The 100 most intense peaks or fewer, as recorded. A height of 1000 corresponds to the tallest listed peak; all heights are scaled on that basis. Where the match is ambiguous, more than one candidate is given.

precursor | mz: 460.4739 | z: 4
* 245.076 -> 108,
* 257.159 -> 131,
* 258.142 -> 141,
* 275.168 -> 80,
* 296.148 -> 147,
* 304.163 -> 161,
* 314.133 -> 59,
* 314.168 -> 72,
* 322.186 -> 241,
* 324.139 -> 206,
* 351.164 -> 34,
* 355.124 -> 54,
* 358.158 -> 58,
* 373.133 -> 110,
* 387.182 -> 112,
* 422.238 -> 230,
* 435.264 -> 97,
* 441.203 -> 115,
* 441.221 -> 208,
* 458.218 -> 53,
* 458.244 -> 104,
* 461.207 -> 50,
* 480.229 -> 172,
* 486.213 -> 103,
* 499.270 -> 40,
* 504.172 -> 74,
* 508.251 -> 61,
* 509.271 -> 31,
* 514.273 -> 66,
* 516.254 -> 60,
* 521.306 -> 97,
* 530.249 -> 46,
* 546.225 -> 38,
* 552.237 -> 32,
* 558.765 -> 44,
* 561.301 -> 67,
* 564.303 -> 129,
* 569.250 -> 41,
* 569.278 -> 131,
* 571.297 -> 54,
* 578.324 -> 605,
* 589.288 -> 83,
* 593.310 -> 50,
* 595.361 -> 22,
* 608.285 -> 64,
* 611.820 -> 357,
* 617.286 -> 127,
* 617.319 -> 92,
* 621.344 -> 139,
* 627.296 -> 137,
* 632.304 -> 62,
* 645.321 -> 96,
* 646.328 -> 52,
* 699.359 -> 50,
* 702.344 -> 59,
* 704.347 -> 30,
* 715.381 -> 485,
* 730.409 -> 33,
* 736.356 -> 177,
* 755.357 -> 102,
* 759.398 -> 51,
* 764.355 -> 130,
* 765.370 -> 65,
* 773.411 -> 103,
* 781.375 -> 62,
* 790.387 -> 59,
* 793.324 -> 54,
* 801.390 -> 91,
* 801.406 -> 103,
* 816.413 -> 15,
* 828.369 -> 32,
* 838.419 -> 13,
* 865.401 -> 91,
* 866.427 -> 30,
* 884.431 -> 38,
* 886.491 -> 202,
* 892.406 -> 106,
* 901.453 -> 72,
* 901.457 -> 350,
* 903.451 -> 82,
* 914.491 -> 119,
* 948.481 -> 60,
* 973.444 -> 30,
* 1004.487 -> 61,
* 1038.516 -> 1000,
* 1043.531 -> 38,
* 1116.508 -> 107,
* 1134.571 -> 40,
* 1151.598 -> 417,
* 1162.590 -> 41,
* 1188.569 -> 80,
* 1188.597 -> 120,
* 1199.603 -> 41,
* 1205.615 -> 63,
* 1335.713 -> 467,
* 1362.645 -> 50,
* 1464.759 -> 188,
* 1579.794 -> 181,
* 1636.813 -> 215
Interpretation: MAGN(deam)ELAIHWHGVFQK (confidence 95%)
Mods: deamidation on N4; Chemical formula: C84H123N23O22S; Bonds covered: 13 of 15; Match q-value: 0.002; Measured neutral mass: 1837.866 Da; Residues the ladder does not order: M1-A2, Q15-K16
Marked peaks: 245.076 [internal N(deam)E], 257.159 [y(2)-H2O], 258.142 [y(2)-NH3], 275.168 [y(2)], 304.163 [internal GVF], 314.168 [internal ELA], 322.186 [internal AIH], 358.158 [internal N(deam)EL], 373.133 [internal AGN(deam)E], 422.238 [y(3)], 435.264 [internal LAIH], 441.221 [internal HGVF], 480.229 [internal WHGV], 504.172 [b(5)], 521.306 [y(4)], 561.301 [y(5)-NH3], 578.324 [y(5)], 611.820 [y(10)²⁺], 715.381 [y(6)], 790.387 [y(13)²⁺], 884.431 [y(7)-NH3], 901.457 [y(7)], 1038.516 [y(8)], 1134.571 [y(9)-NH3], 1151.598 [y(9)], 1205.615 [y(10)-NH3], 1335.713 [y(11)], 1464.759 [y(12)], 1579.794 [y(13)], 1636.813 [y(14)]

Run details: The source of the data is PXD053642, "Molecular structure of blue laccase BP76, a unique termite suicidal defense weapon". In terms of species, the sample is from Neocapritermes taracua. Proteins were subjected to digestion with trypsin. The data come from timsTOF SCP.